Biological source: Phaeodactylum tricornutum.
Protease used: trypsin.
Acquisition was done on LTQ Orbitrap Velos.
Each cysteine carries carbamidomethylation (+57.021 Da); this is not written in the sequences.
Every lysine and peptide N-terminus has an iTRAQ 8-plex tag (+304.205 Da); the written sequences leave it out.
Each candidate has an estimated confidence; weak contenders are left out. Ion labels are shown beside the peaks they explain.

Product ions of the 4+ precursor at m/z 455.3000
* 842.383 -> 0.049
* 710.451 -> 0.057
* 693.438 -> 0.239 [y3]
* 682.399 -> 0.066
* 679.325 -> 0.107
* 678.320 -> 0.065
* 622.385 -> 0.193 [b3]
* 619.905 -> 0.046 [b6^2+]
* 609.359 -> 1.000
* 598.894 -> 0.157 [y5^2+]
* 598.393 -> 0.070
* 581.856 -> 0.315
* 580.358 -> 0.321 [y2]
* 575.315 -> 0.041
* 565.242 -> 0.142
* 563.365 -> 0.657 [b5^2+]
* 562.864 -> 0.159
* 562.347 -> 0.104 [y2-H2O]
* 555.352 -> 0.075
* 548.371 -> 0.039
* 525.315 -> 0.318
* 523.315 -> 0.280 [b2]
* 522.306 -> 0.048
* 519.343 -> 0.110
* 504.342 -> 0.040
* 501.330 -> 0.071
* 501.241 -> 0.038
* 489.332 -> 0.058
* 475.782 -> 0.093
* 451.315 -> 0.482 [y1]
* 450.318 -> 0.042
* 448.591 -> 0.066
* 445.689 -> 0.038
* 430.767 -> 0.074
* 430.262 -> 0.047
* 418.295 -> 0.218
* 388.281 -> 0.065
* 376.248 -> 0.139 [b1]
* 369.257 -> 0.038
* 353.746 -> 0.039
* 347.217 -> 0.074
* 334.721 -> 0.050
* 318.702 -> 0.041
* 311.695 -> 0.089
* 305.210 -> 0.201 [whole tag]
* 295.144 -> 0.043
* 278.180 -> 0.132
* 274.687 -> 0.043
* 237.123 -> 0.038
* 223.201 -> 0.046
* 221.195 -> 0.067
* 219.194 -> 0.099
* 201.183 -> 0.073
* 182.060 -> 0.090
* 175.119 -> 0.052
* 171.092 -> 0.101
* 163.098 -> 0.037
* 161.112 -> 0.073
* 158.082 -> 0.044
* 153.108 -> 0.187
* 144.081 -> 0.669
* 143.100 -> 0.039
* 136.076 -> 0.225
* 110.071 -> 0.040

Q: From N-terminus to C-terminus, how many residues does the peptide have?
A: A total of 8 residues.

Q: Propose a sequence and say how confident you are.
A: AFVAKLEK
Chance of being right: 0.90
Runners-up: none close

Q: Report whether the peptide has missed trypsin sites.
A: Yes; the enzyme missed 1, after K5.

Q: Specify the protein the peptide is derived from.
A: phosphoserine transaminase (PTTT1_LOCUS269, A0A8J9WZU8), residues 318 to 325.

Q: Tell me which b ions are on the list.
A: b1, b2, b3, b5 and b6.

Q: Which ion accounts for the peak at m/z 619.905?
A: m/z 619.905 corresponds to b6^2+, i.e. the first 6 residues (AFVAKL), charge 2+.